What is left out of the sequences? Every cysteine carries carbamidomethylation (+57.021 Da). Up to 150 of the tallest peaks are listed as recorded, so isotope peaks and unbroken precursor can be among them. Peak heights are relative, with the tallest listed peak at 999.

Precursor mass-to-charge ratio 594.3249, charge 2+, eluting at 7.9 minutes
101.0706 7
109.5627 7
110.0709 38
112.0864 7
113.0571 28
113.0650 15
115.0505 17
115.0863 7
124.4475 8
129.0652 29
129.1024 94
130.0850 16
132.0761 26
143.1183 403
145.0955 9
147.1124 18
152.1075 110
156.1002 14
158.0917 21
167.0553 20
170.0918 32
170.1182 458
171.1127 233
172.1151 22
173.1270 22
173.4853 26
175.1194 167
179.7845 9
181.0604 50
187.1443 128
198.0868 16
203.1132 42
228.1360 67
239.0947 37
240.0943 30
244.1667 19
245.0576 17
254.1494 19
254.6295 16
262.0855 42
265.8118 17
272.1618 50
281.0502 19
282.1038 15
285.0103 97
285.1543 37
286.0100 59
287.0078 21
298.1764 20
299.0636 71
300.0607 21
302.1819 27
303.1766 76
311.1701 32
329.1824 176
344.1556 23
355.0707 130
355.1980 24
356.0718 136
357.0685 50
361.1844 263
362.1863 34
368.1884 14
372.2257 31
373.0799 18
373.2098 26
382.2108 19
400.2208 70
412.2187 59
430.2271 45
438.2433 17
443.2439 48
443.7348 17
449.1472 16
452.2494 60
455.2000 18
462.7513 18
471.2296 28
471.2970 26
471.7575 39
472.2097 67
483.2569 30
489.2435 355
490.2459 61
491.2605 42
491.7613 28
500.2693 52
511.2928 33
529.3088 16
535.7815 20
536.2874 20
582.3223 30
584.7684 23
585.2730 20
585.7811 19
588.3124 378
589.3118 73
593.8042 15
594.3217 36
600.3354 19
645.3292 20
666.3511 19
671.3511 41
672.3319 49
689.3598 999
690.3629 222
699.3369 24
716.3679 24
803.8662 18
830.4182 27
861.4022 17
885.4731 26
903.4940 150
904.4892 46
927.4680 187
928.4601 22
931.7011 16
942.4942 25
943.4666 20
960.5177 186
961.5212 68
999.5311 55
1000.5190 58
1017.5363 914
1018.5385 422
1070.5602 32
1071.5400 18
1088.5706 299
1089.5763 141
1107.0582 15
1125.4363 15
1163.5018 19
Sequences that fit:
  VAGGK(+86.04)TVQGER (0.90)
Modified residues: hydroxyisobutyrylation on K5; Molecular formula: C49H86N16O18; Explained intensity: 68%; Bond coverage: 9 of 10; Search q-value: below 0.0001; Observed mass: 1186.635 Da; Order taken from the database: G9-E10
Assignments: 101.0706 -> imm Q, 112.0864 -> imm R-NH3, 115.0505 -> internal GG, 129.0652 -> internal AG, 143.1183 -> a2, 158.0917 -> y1-NH3, 171.1127 -> b2, 172.1151 -> b2 13C, 175.1194 -> y1, 228.1360 -> b3, 244.1667 -> internal GK(+86.04)-CO, 272.1618 -> internal GK(+86.04), 285.1543 -> b4, 329.1824 -> internal GGK(+86.04), 344.1556 -> y3-NH3, 355.1980 -> internal GK(+86.04)T-H2O, 361.1844 -> y3, 362.1863 -> y3 13C, 373.2098 -> internal GK(+86.04)T, 400.2208 -> internal AGGK(+86.04), 443.2439 -> y7-H2O++, 443.7348 -> y7-NH3++, 452.2494 -> y7++, 471.2296 -> y4-H2O, 471.7575 -> y8-H2O++, 489.2435 -> y4, 490.2459 -> y4 13C, 500.2693 -> y9-H2O++, 535.7815 -> y10-H2O++, 536.2874 -> y10-H2O++ 13C, 582.3223 -> b6-H2O, 588.3124 -> y5, 589.3118 -> y5 13C, 594.3217 -> precursor++, 600.3354 -> b6, 671.3511 -> y6-H2O, 672.3319 -> y6-NH3, 689.3598 -> y6, 690.3629 -> y6 13C, 885.4731 -> y7-H2O, 903.4940 -> y7, 904.4892 -> y7 13C, 960.5177 -> y8, 961.5212 -> y8 13C, 999.5311 -> y9-H2O, 1000.5190 -> y9-NH3, 1017.5363 -> y9, 1018.5385 -> y9 13C, 1070.5602 -> y10-H2O, 1071.5400 -> y10-NH3, 1088.5706 -> y10, 1089.5763 -> y10 13C

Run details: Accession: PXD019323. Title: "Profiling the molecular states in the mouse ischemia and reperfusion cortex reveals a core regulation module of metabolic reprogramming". Sample: Mus musculus. Proteins were subjected to digestion with trypsin. Recorded with HCD fragmentation (instrument: Q Exactive Plus).